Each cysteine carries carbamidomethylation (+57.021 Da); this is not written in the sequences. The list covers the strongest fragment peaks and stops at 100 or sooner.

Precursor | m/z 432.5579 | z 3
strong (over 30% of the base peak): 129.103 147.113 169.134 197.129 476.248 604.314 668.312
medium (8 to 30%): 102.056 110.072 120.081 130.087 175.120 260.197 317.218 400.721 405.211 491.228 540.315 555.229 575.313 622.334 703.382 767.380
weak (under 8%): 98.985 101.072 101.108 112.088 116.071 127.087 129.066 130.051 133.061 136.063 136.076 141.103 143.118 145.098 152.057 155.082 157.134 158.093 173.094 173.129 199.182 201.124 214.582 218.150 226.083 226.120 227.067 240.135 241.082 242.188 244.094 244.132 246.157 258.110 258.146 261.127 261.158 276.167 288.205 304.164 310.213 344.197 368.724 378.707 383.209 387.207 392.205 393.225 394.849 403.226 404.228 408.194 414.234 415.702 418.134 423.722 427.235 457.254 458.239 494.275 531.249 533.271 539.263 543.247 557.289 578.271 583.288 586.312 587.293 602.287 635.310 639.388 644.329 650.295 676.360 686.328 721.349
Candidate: FKQESTVATER 99%
Mods: none; Elemental formula: C55H90N16O20; Precursor error: +0.1 ppm; Backbone bonds with an ion: 9 of 10; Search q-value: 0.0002; Taxon: Homo sapiens; Neutral mass: 1294.652 Da
Peak annotations:
175.120,y1 +R
304.164,y2 +E
405.211,y3 +T
476.248,y4 +A
575.313,y5 +V
676.360,y6 +T
276.167,b2 +FK
404.228,b3 +Q
533.271,b4 +E
721.349,b6 +ST
158.093,y1-NH3
458.239,y4-H2O
387.207,b3-NH3
602.287,b5-H2O
101.072,imm Q
101.108,imm K
102.056,imm E
112.088,imm R-NH3
120.081,imm F

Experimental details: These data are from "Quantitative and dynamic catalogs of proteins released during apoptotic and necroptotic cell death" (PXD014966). Species: Homo sapiens. Conditions of this sample: time: 1 h; method: label-free. The peptides come from proteins digested with trypsin. How were the ions fragmented? By HCD.